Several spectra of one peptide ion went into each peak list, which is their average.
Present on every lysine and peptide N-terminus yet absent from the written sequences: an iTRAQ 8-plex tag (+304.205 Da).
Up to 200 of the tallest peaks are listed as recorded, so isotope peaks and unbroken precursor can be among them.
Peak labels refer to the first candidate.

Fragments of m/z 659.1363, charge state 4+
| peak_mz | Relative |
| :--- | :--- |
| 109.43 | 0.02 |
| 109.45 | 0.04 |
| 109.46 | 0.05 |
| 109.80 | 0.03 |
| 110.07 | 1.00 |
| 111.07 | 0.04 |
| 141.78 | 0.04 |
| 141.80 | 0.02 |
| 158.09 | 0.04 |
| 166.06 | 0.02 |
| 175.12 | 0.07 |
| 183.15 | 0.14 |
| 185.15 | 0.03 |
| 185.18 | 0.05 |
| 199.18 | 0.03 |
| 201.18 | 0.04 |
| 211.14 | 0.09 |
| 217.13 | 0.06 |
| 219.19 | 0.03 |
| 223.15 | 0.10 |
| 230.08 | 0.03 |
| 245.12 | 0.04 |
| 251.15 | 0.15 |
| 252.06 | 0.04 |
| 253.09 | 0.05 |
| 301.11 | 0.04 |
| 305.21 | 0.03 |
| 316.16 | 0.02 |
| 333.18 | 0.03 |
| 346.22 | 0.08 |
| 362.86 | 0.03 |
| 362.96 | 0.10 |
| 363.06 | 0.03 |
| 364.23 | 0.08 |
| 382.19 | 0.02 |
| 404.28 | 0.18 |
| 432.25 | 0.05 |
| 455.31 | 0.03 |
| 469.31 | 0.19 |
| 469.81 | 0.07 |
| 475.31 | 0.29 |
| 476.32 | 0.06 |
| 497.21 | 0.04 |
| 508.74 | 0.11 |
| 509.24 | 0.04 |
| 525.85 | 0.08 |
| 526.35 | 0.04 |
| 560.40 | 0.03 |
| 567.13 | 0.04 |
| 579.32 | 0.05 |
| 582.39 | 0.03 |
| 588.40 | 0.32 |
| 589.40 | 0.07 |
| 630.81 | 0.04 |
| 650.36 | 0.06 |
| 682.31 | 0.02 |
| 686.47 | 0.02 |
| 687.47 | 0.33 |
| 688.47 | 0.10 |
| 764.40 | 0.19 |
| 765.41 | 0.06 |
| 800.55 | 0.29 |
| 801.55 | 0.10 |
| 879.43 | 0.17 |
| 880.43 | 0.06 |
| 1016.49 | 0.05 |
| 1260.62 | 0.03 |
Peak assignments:
ion	m/z
y1 +R	175.12
y3 +AS	333.18
y4 +V	432.25
y5 +F	579.32
y6 +A	650.36
y7 +N	764.40
y8 +D	879.43
y9 +H	1016.49
y9++	508.74
y11 +PF	1260.62
y11++	630.81
b1 +V	404.28
b2 +A	475.31
b3 +L	588.40
b4 +V	687.47
b5 +L	800.55
b6++ +H	469.31
b7++ +L	525.85
b8++ +I	582.39
y1-NH3	158.09
y2-NH3	245.12
y3-NH3	316.16
a3	560.40
int IP-CO	183.15
int IP	211.14
int LH-CO	223.15
int DN	230.08
int LH	251.15
int HD	253.09
int DNA	301.11
int LHL	364.23
int PFH	382.19
int PFHD	497.21
imm. H	110.07
cleaved tag	305.21
imm. H 13C	111.07
b6++ 13C	469.81
b2 13C	476.32
y9++ 13C	509.24
b7++ 13C	526.35
b3 13C	589.40
b4 13C	688.47
y7 13C	765.41
b5 13C	801.55
y8 13C	880.43
Best hit: VALVLHLIPLPFHDNAFVASR
Confidence: 99%
Matched intensity: 85%

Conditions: Sample: Arabidopsis thaliana. Fragmentation was carried out by HCD.